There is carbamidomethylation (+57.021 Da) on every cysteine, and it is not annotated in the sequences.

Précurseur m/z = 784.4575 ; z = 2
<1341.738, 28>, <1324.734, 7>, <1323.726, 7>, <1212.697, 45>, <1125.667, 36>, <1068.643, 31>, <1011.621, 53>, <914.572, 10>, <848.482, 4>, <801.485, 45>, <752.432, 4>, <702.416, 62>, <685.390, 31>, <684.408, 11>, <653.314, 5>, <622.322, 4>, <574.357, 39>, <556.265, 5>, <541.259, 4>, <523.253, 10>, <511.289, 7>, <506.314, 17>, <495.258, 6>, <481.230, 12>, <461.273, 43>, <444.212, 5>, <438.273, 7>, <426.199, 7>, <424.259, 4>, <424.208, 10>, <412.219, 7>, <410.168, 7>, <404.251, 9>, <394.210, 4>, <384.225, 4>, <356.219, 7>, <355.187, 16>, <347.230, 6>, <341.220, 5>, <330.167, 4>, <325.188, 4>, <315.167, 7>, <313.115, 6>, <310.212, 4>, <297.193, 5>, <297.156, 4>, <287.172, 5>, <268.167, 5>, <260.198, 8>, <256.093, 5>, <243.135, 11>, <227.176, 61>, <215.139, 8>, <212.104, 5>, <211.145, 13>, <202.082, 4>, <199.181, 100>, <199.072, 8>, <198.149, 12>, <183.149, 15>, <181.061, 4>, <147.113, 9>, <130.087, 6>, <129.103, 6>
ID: LLESGGPLVQLGGSLK
Chance of being right: 99%
Theoretical neutral mass: 1566.8981 Da; Precursor error: +1.5 ppm; Backbone bonds with an ion: 14 of 15; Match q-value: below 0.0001; Order not shown by the fragments: none
Peaks accounted for: y1 (147.113), y2 (260.198), y3 (347.230), y4 (404.251), y5 (461.273), y6 (574.357), y7 (702.416), y8 (801.485), y9 (914.572), y10 (1011.621), y10^2 (506.314), y11 (1068.643), y12 (1125.667), y13 (1212.697), y14 (1341.738), b2 (227.176), b3 (356.219), y1-H2O (129.103), y1-NH3 (130.087), y7-H2O (684.408), y7-NH3 (685.390), y14-H2O (1323.726), b9-H2O (848.482), a2 (199.181), int. PL-CO (183.149), int. SGG (202.082), int. PL (211.145), int. GGP (212.104), int. LE-CO (215.139), int. LE (243.135), int. GPL (268.167), int. PLV (310.212), int. LGGS (315.167), int. GGPL (325.188), int. LES (330.167), int. LVQ (341.220), int. PLVQ (438.273), y14-H2O iso1 (1324.734)

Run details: The protease used was trypsin. Acquisition details: instrument Q Exactive HF, fragmentation HCD.